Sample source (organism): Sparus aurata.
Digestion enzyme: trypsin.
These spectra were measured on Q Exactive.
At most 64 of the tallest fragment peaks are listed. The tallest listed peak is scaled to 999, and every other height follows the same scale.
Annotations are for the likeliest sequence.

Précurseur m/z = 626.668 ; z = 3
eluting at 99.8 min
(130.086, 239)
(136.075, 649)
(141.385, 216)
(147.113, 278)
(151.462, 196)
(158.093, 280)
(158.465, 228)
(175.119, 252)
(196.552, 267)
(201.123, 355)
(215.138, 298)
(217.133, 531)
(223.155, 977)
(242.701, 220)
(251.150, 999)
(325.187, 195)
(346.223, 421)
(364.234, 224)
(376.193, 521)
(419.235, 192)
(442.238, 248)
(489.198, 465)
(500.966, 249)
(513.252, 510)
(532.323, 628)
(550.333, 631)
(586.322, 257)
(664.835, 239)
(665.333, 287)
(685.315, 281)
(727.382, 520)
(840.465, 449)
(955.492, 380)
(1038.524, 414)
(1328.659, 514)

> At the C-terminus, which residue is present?
R (arginine).

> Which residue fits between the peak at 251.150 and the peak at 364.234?
The match is leucine or isoleucine (L/I): gap 113.084, residue mass 113.084.

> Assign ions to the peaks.
158.093 is y1-NH3, 175.119 is y1, 201.123 is int. LS, 215.138 is int. LT, 217.133 is b4-H2O^2+, 223.155 is a2, 251.150 is b2, 346.223 is b3-H2O, 364.234 is b3, 376.193 is y4, 489.198 is int. PFED, 513.252 is y5, 532.323 is b5-H2O, 550.333 is b5, 664.835 is y12^2+, 665.333 is y12^2+ isotope, 727.382 is y7, 840.465 is y8, 955.492 is y9, 1038.524 is b9, 1328.659 is y12

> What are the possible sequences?
#1 HLLSVPFEDLTIHSGGR	99%